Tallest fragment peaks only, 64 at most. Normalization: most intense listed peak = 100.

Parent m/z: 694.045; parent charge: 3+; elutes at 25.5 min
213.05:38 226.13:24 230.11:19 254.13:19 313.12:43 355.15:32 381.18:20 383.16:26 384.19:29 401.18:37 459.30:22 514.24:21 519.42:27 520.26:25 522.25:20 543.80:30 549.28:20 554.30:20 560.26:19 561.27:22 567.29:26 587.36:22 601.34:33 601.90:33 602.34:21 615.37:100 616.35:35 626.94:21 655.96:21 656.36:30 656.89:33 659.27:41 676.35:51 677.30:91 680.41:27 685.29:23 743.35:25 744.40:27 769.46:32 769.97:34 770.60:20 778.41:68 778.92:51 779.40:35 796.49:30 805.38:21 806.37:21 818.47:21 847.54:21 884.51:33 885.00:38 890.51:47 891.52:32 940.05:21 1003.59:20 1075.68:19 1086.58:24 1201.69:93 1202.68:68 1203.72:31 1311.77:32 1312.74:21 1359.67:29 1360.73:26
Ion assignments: 615.37: y5, 743.35: y6 +K, 890.51: y7 +F, 1003.59: y8 +I, 1201.69: y10 +PT, 601.34: y10²⁺, 1359.67: y12 +GT, 680.41: y12²⁺, 778.92: y14²⁺ +PV, 519.42: y14³⁺, 884.51: y16²⁺ +PD, 313.12: b3 +SPQ, 543.80: y9-H2O²⁺, 616.35: y5 isotope, 891.52: y7 isotope, 1202.68: y10 isotope, 1360.73: y12 isotope
Match: SPQPDPVGTPTIFKPQSKR
Conf.: 0.90
Modifications: none; Molecular formula: C93H150N26O28; Calculated monoisotopic mass: 2079.1113 Da; Protein's organism: Homo sapiens; Stretches of unproven order: S1-Q3, P4-D5, P6-V7, G8-T9, P10-T11, P15-R19

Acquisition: The sample was taken from Homo sapiens. Conditions of this sample: strain: HEK293A; material: cells; genotype: co-transfected NTD-RRP1B and CTD-PP1g split TurboID; treatment: biotin labeling; time: 4 h biotin labeling; extract: streptavidin affinity purification, on-bead digestion. Enzyme: trypsin. Instrument: LTQ Orbitrap (fragmentation by HCD). Fragment masses are of low resolution, good to about 0.5 m/z.